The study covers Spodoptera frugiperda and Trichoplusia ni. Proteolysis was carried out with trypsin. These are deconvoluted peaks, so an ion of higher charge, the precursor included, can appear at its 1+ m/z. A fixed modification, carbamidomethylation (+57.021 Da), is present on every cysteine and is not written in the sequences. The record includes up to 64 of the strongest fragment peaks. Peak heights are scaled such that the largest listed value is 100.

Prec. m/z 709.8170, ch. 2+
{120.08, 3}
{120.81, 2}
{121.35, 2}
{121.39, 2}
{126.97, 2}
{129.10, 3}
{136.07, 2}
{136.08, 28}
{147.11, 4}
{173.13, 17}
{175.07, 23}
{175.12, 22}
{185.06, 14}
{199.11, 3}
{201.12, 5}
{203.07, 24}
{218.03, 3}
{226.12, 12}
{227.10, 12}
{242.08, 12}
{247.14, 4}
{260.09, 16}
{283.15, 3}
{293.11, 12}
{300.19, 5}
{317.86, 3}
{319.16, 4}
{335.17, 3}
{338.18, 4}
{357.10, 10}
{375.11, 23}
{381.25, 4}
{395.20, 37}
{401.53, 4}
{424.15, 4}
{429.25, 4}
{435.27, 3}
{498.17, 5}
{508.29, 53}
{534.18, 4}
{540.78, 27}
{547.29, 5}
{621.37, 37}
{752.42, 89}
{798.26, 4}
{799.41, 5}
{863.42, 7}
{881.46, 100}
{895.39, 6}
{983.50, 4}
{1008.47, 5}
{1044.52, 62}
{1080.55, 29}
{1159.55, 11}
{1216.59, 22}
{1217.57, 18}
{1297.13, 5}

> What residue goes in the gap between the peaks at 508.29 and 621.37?
That is a gap of 113.08, so it matches leucine or isoleucine (L/I) (residue mass 113.08).

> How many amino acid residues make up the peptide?
12 residues.

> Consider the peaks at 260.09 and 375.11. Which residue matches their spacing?
The observed gap, 115.02, agrees with the residue mass of aspartate (D), 115.03.

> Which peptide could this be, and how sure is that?
DSGDYEMILGYR - 99%

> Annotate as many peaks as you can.
y1 175.12 | y2 338.18 | y3 395.20 | y4 508.29 | y5 621.37 | y6 752.42 | y7 881.46 | y8 1044.52 | y9 1159.55 | b2 203.07 | b3 260.09 | b4 375.11 | b7 798.26 | b2-H2O 185.06 | b3-H2O 242.08 | b4-H2O 357.10 | a2 175.07 | internal YE 293.11 | internal YEM 424.15 | Imm-Y 136.08

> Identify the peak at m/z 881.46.
m/z 881.46 corresponds to y7, i.e. the last 7 residues (EMILGYR), charge 1+.

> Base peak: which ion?
The peak at m/z 881.46 comes from y7, that is, the last 7 residues (EMILGYR), charge 1+.

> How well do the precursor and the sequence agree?
Compared with the calculated m/z (709.8165), the error amounts to +0.8 ppm.